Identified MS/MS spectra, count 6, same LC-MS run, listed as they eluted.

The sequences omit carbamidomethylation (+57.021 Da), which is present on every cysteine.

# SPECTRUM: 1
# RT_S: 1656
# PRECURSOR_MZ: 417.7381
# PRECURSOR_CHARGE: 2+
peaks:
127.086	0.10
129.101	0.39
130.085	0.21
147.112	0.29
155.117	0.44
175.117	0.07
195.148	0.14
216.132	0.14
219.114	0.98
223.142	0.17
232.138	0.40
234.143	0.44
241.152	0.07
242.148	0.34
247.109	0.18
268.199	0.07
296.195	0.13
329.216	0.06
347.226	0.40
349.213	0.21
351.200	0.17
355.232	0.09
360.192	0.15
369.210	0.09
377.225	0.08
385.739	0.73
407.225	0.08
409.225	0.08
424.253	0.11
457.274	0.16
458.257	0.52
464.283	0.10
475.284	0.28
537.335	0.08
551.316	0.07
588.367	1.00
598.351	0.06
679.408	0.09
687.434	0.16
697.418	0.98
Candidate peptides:
1. M(ox)VLQLSK: 0.99
Monoisotopic mass: 833.4681 Da
Assigned peaks: 129.101 y1-H2O | 130.085 y1-NH3 | 147.112 y1 | 216.132 y2-H2O | 219.114 a2 | 234.143 y2 | 242.148 LQ internal | 247.109 b2 | 296.195 b3-CH4SO | 329.216 y3-H2O | 347.226 y3 | 355.232 LQL internal | 360.192 b3 | 385.739 precursor-CH4SO++ | 409.225 precursor-NH3++ | 424.253 b4-CH4SO | 457.274 y4-H2O | 458.257 y4-NH3 | 475.284 y4 | 537.335 b5-CH4SO | 588.367 y5 | 687.434 y6

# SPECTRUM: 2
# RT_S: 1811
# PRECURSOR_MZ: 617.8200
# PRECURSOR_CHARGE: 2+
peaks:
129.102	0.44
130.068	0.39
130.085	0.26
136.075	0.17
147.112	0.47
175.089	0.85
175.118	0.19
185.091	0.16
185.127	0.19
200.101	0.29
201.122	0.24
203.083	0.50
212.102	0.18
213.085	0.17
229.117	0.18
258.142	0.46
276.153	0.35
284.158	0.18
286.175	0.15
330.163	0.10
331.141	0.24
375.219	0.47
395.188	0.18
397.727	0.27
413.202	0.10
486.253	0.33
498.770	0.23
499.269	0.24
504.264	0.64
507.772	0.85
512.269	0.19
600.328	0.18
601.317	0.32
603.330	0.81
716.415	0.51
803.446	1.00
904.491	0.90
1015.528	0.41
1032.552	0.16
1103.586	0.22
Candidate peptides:
1. MAQTSLVEVQ(deam)K: 0.90
Monoisotopic mass: 1233.6275 Da
Assigned peaks: 129.102 y1-H2O | 130.085 y1-NH3 | 147.112 y1 | 175.089 a2 | 200.101 AQ internal | 201.122 SL internal | 203.083 b2 | 229.117 VE internal | 258.142 y2-H2O | 276.153 y2 | 331.141 b3 | 375.219 y3 | 486.253 y4-H2O | 504.264 y4 | 507.772 y9-H2O++ | 603.330 y5 | 716.415 y6 | 803.446 y7 | 904.491 y8 | 1015.528 y9-NH3 | 1032.552 y9 | 1103.586 y10

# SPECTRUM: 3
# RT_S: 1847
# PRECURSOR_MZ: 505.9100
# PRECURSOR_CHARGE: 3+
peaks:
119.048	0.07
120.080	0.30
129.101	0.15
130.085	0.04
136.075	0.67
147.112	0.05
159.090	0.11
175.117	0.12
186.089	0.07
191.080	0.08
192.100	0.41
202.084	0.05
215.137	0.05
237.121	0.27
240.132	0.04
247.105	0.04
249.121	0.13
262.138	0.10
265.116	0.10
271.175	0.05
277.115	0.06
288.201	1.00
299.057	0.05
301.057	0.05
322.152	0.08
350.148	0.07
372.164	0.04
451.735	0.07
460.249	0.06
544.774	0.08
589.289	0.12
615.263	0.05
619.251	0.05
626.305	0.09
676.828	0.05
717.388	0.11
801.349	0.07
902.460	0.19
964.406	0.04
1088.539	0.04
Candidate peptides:
1. YTYWGQKEGDLR: 0.99
Monoisotopic mass: 1514.7154 Da
Assigned peaks: 136.075 imm(Y) | 159.090 imm(W) | 175.117 y1 | 237.121 a2 | 247.105 b2-H2O | 265.116 b2 | 271.175 y2-NH3 | 288.201 y2 | 322.152 YW-CO internal | 350.148 YW internal | 372.164 WGQ internal | 451.735 y8++ | 460.249 y4 | 544.774 y9++ | 589.289 y5 | 626.305 y10++ | 676.828 y11++ | 717.388 y6 | 902.460 y8 | 1088.539 y9

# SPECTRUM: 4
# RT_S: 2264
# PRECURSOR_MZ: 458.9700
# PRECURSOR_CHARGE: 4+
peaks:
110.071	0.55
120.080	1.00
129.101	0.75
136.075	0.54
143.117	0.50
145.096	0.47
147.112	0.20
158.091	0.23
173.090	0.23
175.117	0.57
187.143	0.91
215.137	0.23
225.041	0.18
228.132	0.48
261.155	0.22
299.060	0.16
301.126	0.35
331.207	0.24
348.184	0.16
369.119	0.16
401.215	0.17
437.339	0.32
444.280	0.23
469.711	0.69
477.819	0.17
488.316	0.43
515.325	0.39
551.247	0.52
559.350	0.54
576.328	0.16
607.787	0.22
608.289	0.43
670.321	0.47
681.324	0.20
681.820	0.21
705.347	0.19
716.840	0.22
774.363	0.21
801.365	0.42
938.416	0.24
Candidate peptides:
1. ATLN(deam)AFLYHMGQHSNK: 0.99
Monoisotopic mass: 1831.8676 Da
Assigned peaks: 110.071 imm(H) | 120.080 imm(F) | 129.101 y1-H2O | 136.075 imm(Y) | 145.096 a2 | 147.112 y1 | 173.090 b2 | 187.143 TL-CO internal | 215.137 TL internal | 261.155 y2 | 301.126 YH internal | 348.184 y3 | 469.711 y8++ | 551.247 y9++ | 607.787 y10++ | 670.321 y6 | 681.324 y11++ | 681.820 y11++ isotope | 716.840 y12++ | 774.363 y13++ | 801.365 y7 | 938.416 y8

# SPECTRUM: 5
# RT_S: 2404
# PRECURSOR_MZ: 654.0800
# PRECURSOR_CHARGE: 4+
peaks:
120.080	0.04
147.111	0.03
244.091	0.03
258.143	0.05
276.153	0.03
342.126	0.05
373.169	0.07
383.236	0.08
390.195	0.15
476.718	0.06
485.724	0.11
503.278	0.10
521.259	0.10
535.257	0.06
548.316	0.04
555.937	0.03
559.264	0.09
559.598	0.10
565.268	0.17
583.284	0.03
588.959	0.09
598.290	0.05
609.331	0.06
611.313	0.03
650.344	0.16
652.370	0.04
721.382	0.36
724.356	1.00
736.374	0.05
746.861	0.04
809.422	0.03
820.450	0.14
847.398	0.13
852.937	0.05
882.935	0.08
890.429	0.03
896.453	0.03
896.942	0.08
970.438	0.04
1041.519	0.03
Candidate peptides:
1. (carb)-ALRPEDPSSGFRHSNVVAFINEK: 0.90
Monoisotopic mass: 2612.3095 Da
Assigned peaks: 120.080 imm(F) | 147.111 y1 | 258.143 y2-H2O | 276.153 y2 | 342.126 PED internal | 373.169 y3-NH3 | 390.195 y3 | 503.278 y4 | 650.344 y5 | 721.382 y6 | 809.422 y14++ | 820.450 y7 | 852.937 y15++ | 896.453 y16++

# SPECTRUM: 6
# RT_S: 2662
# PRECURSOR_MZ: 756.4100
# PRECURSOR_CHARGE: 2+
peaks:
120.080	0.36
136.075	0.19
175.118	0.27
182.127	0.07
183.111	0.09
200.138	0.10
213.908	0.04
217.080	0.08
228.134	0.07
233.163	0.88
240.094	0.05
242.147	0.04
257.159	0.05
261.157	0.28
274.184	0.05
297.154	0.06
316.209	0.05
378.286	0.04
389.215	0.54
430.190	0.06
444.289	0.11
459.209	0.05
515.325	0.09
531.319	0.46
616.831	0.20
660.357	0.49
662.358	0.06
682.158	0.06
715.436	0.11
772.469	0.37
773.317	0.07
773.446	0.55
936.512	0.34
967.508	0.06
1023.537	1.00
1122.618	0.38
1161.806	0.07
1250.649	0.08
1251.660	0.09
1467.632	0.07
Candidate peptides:
1. FIQVSYLESGIVR picked at isotope +1: 0.90
Monoisotopic mass: 1509.8191 Da
Assigned peaks: 120.080 imm(F) | 136.075 imm(Y) | 175.118 y1 | 200.138 QV-CO internal | 217.080 ES internal | 228.134 QV internal | 233.163 a2 | 242.147 IQ internal | 257.159 y2-NH3 | 261.157 b2 | 274.184 y2 | 389.215 b3 | 444.289 y4 | 531.319 y5 | 616.831 y11-H2O++ | 660.357 y6 | 773.446 y7 | 936.512 y8 | 1023.537 y9 | 1122.618 y10 | 1250.649 y11 | 1251.660 y11 isotope

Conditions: In terms of species, the sample is from Homo sapiens. The proteins underwent trypsin digestion. Fragmentation method: HCD.